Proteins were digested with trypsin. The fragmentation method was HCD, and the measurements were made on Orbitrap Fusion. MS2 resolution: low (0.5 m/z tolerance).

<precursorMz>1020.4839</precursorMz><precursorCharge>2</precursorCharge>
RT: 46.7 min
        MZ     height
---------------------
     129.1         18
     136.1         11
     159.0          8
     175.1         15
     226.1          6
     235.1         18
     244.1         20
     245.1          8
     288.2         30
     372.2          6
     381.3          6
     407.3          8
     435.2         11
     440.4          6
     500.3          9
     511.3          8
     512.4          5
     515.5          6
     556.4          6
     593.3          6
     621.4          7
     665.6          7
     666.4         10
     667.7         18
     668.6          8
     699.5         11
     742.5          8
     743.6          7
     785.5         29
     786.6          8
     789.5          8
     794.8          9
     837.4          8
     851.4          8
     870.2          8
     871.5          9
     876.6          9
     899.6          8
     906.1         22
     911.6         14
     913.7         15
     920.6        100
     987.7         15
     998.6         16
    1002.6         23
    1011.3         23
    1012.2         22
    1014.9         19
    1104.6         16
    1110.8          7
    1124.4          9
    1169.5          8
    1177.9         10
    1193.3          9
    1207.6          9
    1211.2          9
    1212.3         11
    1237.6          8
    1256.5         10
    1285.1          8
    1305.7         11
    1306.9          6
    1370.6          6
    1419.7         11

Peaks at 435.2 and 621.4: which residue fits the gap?
The difference is 186.2, which corresponds to tryptophan (W), residue mass 186.1.

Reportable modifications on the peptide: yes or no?
No.

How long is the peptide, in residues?
It contains 18 residues.

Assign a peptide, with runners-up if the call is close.
SLPHWNSQSSMPSTPDLR
Estimated probability: 99%

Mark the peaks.
159.0 = imm W | 175.1 = y1 | 288.2 = y2 | 407.3 = a4 | 435.2 = b4 | 500.3 = y4 | 593.3 = a5 | 621.4 = b5 | 785.5 = y7 | 786.6 = y7+i | 911.6 = y16-H2O²⁺ | 920.6 = y16²⁺ | 1011.3 = parent-H2O²⁺ | 1237.6 = b11-H2O | 1305.7 = y12 | 1306.9 = y12+i | 1419.7 = y13